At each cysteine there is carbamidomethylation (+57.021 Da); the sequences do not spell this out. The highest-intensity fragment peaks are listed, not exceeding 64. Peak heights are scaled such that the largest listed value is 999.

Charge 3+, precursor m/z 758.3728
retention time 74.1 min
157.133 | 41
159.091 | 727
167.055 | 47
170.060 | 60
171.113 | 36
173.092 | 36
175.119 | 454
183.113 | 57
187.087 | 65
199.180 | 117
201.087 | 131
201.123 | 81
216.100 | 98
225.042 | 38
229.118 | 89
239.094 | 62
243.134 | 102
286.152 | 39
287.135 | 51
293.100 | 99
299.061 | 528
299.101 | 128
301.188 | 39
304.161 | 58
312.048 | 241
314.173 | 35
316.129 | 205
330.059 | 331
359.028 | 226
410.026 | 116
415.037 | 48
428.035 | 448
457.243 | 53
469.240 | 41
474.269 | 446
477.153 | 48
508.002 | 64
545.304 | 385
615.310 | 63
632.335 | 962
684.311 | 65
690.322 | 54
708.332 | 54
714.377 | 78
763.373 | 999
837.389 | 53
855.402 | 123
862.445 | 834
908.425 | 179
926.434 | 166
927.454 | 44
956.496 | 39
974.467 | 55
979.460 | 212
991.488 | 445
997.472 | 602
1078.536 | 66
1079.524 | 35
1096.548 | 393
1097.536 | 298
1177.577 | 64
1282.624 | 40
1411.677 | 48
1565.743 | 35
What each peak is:
ion	m/z
y(1) +R	175.119
y(2) +E	304.161
y(4) +GI	474.269
y(5) +A	545.304
y(6) +S	632.335
y(7) +M	763.373
y(8) +V	862.445
y(9) +E	991.488
y(10) +W	1177.577
b(2) +EA	201.087
b(3) +L	314.173
b(6) +EQH	708.332
b(7) +F	855.402
b(8) +A	926.434
b(9) +A	997.472
b(10) +V	1096.548
b(11) +W	1282.624
b(12) +E	1411.677
y(2)-H2O	286.152
y(2)-NH3	287.135
y(4)-NH3	457.243
y(6)-NH3	615.310
y(9)-NH3	974.467
b(6)-H2O	690.322
b(7)-H2O	837.389
b(8)-H2O	908.425
b(9)-H2O	979.460
b(10)-H2O	1078.536
b(10)-NH3	1079.524
a(2)	173.092
internal AV	171.113
internal EV-CO	201.123
internal SAG	216.100
internal EV	229.118
internal LE	243.134
internal WE	316.129
immonium W	159.091
Candidate: EALEQHFAAVWEVMSAGIER
ID confidence: 0.99
Calculated mass: 2272.0947 Da | Error: +0.8 ppm | Bond coverage: 15 of 19 | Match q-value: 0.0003

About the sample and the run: Digest: trypsin.